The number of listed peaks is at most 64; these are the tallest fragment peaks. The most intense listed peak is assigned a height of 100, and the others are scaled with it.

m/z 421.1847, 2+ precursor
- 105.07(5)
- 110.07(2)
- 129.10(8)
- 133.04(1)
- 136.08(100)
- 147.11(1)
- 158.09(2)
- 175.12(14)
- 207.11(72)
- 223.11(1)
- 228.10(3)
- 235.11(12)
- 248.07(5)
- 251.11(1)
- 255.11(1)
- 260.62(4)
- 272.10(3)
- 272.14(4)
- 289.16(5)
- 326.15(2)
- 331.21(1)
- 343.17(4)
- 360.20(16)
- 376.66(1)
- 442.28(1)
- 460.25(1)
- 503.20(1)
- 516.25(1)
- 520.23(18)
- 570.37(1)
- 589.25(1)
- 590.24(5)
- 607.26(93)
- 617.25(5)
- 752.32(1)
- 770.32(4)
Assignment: AYSC(cam)ANR
Est. probability: 99%
Theoretical neutral mass: 840.3548 Da; Intensity explained: 91%; Bond coverage: 6 of 6; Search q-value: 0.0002; Protein match: Collagen alpha-1(XV) chain (COL15A1, P39059); Location: 1366-1372; Taxon: Homo sapiens
Peak identities: 175.12 (y1), 289.16 (y2), 360.20 (y3), 520.23 (y4), 260.62 (y4 2+), 607.26 (y5), 770.32 (y6), 235.11 (b2), 158.09 (y1-NH3), 272.14 (y2-NH3), 343.17 (y3-NH3), 503.20 (y4-NH3), 589.25 (y5-H2O), 590.24 (y5-NH3), 752.32 (y6-H2O), 376.66 (y6-H2O 2+), 207.11 (a2), 223.11 (int. YS-CO), 248.07 (int. SC(cam)), 251.11 (int. YS), 133.04 (Imm-C(cam)), 136.08 (Imm-Y)

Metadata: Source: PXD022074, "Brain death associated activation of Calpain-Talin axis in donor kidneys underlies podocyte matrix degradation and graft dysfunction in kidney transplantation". The sample material stems from Homo sapiens. Recorded for this sample: run type: fraction series; material: kidney cortex biopsy, pooled; fraction: gel slice 03. For digestion, trypsin was used. Mass spectrometer: Q Exactive HF.